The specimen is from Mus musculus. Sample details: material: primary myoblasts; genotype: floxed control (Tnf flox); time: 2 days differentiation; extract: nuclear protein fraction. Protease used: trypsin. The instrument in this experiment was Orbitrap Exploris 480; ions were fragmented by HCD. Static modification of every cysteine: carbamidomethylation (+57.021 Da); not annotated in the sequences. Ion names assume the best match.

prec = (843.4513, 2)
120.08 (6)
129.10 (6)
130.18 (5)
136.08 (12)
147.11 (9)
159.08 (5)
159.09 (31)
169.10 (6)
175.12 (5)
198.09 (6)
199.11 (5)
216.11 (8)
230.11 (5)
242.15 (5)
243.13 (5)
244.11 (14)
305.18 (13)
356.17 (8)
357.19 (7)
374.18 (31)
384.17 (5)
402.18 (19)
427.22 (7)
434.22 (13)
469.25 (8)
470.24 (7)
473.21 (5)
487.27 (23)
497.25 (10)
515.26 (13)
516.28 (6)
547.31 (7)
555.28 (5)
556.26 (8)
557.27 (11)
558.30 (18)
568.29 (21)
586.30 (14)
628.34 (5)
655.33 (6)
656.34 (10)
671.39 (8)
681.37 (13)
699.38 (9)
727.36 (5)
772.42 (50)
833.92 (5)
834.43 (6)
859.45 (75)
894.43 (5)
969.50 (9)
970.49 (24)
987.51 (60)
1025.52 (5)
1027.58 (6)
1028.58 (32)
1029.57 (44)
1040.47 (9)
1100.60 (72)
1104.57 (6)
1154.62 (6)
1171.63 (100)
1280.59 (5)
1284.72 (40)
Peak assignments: 129.10 y1-H2O | 147.11 y1 | 159.08 b2 | 159.09 immonium W | 198.09 b3-H2O | 216.11 int. GW-CO | 242.15 int. LQ | 243.13 int. IE | 244.11 int. GW | 305.18 y3 | 357.19 int. GWL | 374.18 a4 | 384.17 b4-H2O | 402.18 b4 | 434.22 y4 | 487.27 a5 | 497.25 b5-H2O | 515.26 b5 | 547.31 y5 | 555.28 int. PQIES | 558.30 a6 | 568.29 b6-H2O | 586.30 b6 | 671.39 a7 | 681.37 b7-H2O | 699.38 b7 | 772.42 y7 | 834.43 p-H2O^2 | 859.45 y8 | 969.50 y9-H2O | 970.49 y9-NH3 | 987.51 y9 | 1100.60 y10 | 1154.62 y11-NH3 | 1171.63 y11 | 1284.72 y12
Peptide matches:
1. GTGWLALQSPQIESAK, probability 99%
Modifications: none | Chemical formula: C75H120N20O24 | Theoretical neutral mass: 1684.8784 Da | Precursor mass error: +5.7 ppm | Bonds covered: 11 of 15 | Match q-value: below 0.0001 | Source protein: Nebulin-related-anchoring protein (Nrap, Q80XB4)